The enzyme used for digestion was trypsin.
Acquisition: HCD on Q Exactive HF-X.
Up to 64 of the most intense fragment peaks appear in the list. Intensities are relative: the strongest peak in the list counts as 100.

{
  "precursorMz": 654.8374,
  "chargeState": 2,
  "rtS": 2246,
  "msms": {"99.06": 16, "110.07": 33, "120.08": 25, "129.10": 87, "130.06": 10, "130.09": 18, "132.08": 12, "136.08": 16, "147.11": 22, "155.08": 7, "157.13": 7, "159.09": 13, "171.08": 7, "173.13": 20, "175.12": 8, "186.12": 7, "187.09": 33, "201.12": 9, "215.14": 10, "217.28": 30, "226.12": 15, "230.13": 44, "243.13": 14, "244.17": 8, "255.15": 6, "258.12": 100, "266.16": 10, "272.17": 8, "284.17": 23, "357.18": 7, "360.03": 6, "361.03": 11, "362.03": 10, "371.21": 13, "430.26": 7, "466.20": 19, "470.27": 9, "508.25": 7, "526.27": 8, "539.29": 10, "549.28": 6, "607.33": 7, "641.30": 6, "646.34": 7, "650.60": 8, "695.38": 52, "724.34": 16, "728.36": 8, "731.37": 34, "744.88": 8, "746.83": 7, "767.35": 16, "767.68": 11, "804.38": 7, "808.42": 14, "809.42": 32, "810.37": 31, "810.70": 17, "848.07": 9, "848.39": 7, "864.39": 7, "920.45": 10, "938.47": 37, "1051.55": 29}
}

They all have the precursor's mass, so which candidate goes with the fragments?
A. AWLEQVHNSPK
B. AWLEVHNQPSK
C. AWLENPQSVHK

Pick C, AWLENPQSVHK.

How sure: near certain
Interpreted peaks: 258.12 b2; 129.10 y1-H2O; 695.38 y6; 230.13 a2; 938.47 y8; 110.07 imm H; 809.42 y7; 1051.55 y9; 284.17 y2; 147.11 y1; 130.09 y1-NH3; 226.12 int. PQ; 243.13 int. LE; 371.21 b3; 159.09 imm W; 266.16 y2-H2O; 920.45 y8-H2O; 215.14 int. LE-CO; 470.27 y4; 526.27 y9 2+; 357.18 int. LEN